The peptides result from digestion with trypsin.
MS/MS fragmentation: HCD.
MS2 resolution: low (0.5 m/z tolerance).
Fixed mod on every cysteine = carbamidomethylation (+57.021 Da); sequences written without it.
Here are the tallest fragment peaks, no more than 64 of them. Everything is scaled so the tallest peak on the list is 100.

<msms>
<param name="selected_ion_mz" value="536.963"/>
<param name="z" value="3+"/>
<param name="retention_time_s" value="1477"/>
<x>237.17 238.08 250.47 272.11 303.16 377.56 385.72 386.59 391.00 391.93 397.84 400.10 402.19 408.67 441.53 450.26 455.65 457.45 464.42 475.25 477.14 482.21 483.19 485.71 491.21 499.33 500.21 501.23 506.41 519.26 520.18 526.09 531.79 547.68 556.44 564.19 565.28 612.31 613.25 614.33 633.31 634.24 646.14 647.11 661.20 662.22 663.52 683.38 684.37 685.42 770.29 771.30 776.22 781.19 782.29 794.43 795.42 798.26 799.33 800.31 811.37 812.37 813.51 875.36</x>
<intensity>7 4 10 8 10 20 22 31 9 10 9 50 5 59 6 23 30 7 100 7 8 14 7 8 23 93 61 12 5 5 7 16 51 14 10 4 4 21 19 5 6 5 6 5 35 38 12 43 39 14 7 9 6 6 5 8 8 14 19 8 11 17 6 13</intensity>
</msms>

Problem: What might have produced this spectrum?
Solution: YRVGANHQALPINR, firm

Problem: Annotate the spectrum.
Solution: y4 or b9²⁺ 499.33, y9²⁺ 531.79, b7²⁺ 400.10, y6 683.38, b6 or b12²⁺ 661.20, y5 612.31, y4-NH3 482.21, b7 798.26, y7 811.37, b2-NH3 303.16, y2-NH3 272.11

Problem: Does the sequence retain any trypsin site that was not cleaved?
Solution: 1 missed, following R2.